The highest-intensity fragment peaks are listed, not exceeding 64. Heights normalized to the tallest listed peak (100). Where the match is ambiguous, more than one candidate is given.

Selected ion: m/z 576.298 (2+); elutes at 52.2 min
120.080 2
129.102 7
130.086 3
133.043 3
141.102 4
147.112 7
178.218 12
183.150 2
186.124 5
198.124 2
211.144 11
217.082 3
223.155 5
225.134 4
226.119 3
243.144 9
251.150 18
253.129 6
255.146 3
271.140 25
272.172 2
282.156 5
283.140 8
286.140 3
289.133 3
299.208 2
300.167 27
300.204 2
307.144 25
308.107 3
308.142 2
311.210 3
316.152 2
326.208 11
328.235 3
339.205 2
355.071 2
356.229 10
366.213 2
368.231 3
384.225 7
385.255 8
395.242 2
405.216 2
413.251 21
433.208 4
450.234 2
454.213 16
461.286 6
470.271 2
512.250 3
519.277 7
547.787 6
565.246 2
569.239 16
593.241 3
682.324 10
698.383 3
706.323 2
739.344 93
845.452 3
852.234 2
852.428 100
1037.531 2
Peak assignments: y1 +K = 147.112 | y2 +C[Carbamidomethyl] = 307.144 | y3 +F = 454.213 | y4 +D = 569.239 | y5 +L = 682.324 | y6 +G = 739.344 | y7 +I = 852.428 | y8^2 +K[GG] = 547.787 | b2 +GK[GG] = 300.167 | b3 +I = 413.251 | b4 +G = 470.271 | b6 +LD = 698.383 | b7 +F = 845.452 | y1-18 = 129.102 | y1-17 = 130.086 | y2-18 = 289.133 | b2-18 = 282.156 | b2-17 = 283.140 | b3-18 = 395.242 | a2 = 272.172 | a3 = 385.255 | internal-GLD = 286.140 | internal-FC[Carbamidomethyl] = 308.107 | internal-K[GG]I-28 = 328.235 | internal-K[GG]I = 356.229 | internal-GLDF = 433.208 | Imm-F = 120.080 | Imm-C(cam) = 133.043
Best candidate: GK[GG]IGLDFC[Carbamidomethyl]K
Est. probability: 99%
PTMs: a diglycine remnant of ubiquitin on K2 and carbamidomethylation on C8
Formula: C50H82N14O15S
Share of listed intensity explained: 68%
Order not fixed by the main ion series: none

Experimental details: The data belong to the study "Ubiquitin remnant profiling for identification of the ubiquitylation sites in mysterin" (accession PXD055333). Species of origin: Homo sapiens. Sample details: strain: HEK293T; material: cells; genotype: mysterin wild type overexpression; extract: K-ε-GG ubiquitin remnant peptide enrichment. The protease here was trypsin. Spectra were acquired by HCD fragmentation; the instrument was Orbitrap Fusion Lumos.